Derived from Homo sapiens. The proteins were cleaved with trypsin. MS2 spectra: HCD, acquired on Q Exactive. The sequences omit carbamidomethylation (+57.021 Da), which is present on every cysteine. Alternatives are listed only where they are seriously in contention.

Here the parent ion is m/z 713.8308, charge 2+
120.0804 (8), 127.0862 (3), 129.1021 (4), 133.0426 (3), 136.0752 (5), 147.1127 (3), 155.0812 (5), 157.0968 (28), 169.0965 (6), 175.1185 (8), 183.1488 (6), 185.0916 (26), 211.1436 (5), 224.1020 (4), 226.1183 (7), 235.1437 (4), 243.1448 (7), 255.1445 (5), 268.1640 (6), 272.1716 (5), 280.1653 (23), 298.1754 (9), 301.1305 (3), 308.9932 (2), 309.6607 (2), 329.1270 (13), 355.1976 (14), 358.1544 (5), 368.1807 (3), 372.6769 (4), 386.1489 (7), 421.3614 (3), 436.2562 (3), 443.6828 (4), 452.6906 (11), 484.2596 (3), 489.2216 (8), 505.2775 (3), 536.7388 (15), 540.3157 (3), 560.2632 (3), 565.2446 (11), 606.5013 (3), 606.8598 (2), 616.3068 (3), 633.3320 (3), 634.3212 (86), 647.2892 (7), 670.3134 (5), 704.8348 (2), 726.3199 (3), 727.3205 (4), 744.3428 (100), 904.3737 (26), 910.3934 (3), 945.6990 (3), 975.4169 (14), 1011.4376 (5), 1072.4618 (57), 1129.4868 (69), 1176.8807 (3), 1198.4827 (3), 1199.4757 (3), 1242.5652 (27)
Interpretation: SPLGPACPSAGCPR
Probability correct: 0.99
Close rivals: n/a
Mods: only the fixed ones | Mass error: -1.6 ppm | Explained intensity: 75% | Organism: Homo sapiens | Termini: one end was not made by the enzyme | Stretches of unproven order: G11-C12
Annotation:
127.0862 GP-CO internal
133.0426 C(cam) immonium
155.0812 GP internal
157.0968 a2
169.0965 PA internal
175.1185 y1
183.1488 PL-CO internal
185.0916 b2
211.1436 PL internal
226.1183 GPA internal
255.1445 y2-NH3
268.1640 PLG internal
272.1716 y2
280.1653 b3-H2O
298.1754 b3
329.1270 PAC internal
355.1976 b4
372.6769 y7(2+)
386.1489 GPAC internal
436.2562 PLGPA internal
443.6828 y8-H2O(2+)
452.6906 y8(2+)
489.2216 y4
505.2775 b6-H2O
536.7388 y10(2+)
560.2632 y5
565.2446 y11(2+)
647.2892 y6
670.3134 y13(2+)
704.8348 precursor-H2O(2+)
727.3205 y7-NH3
744.3428 y7
904.3737 y8
975.4169 y9
1072.4618 y10
1129.4868 y11
1242.5652 y12